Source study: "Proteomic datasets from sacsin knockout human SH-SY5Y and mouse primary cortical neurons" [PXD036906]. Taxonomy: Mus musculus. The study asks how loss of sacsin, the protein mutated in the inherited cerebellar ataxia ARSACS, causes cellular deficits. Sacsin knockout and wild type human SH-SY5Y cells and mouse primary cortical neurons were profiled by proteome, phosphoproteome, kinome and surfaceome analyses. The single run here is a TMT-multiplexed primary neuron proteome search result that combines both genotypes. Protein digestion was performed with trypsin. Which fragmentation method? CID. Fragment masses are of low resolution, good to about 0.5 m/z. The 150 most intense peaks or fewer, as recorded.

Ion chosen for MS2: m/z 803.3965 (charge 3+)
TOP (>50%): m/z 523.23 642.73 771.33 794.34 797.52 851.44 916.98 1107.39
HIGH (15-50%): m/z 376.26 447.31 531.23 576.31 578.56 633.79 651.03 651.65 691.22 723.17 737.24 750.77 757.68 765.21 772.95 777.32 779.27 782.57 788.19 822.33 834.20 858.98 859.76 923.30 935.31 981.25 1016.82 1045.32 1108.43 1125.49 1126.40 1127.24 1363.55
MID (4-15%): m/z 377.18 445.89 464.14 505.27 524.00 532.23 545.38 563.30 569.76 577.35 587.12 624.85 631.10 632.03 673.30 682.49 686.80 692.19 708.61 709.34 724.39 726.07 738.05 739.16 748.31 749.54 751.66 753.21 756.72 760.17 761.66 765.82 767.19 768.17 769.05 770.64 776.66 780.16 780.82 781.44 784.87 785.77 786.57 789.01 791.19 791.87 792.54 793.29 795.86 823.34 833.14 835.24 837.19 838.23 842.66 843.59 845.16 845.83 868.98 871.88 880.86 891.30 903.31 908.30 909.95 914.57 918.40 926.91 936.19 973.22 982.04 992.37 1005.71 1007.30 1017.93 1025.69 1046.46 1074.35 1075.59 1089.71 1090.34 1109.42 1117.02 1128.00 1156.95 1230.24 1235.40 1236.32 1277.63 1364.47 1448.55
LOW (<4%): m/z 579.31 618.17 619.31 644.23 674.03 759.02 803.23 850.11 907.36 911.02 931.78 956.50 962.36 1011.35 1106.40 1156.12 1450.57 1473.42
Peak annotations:
376.26 y1 +K[+229.1629]
447.31 y2 +A
576.31 y3 +E
691.22 y4 +D
851.44 y5 +C[+57.0215]
1045.32 y6 +H[+57.0215]
523.23 y6++
651.65 y8++ +QQ
708.61 y9++ +D
1473.42 y10 +G
737.24 y10++
843.59 y12++ +VL
923.30 y13++ +C[+57.0215]
464.14 b2 +[+229.1629]-FS
563.30 b3 +V
723.17 b4 +C[+57.0215]
822.33 b5 +V
935.31 b6 +L
992.37 b7 +G
1107.39 b8 +D
1235.40 b9 +Q
1363.55 b10 +Q
779.27 b11++ +H[+57.0215]
859.76 b12++ +C[+57.0215]
916.98 b13++ +D
981.25 b14++ +E
794.34 y11++ or a5
834.20 y5-NH3 or y12-H2O++
1016.82 b15++ or y15++
797.52 p-H2O+++
577.35 y3 isotope
692.19 y4 isotope
823.34 b5 isotope
936.19 b6 isotope
1046.46 y6 isotope
1108.43 b8 isotope
1236.32 b9 isotope
1364.47 b10 isotope
Top candidate: [+229.1629]-FSVC[+57.0215]VLGDQQH[+57.0215]C[+57.0215]DEAK[+229.1629], probability 90%
Share of listed intensity explained: 50%
Backbone bonds with an ion: 14 of 15
Protein match: Ribosomal protein (Rpl10a, Q5XJF6)
Measured neutral mass: 2407.168 Da
Order not fixed by the main ion series: F1-S2